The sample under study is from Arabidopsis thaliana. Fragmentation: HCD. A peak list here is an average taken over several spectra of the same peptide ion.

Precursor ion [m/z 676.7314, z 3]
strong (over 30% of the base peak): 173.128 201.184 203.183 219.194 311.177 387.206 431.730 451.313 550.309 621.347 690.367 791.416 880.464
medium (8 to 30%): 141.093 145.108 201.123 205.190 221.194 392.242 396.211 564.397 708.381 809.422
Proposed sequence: (itraq8)-SSAASTAVSIVDAIK(itraq8) (0.99)
Modifications: an iTRAQ 8-plex tag on the N-terminus and an iTRAQ 8-plex tag on K15; Explained intensity: 56%; Backbone bonds with an ion: 8 of 14; Protein match: Malate dehydrogenase [NADP], chloroplastic (At5g58330, Q8H1E2); Organism: Arabidopsis thaliana
Fragment assignments: 451.313 = y1; 564.397 = y2; 392.242 = b1; 550.309 = b3; 621.347 = b4; 708.381 = b5; 809.422 = b6; 880.464 = b7; 690.367 = b5-H2O; 791.416 = b6-H2O; 173.128 = SI-CO internal; 201.123 = SI internal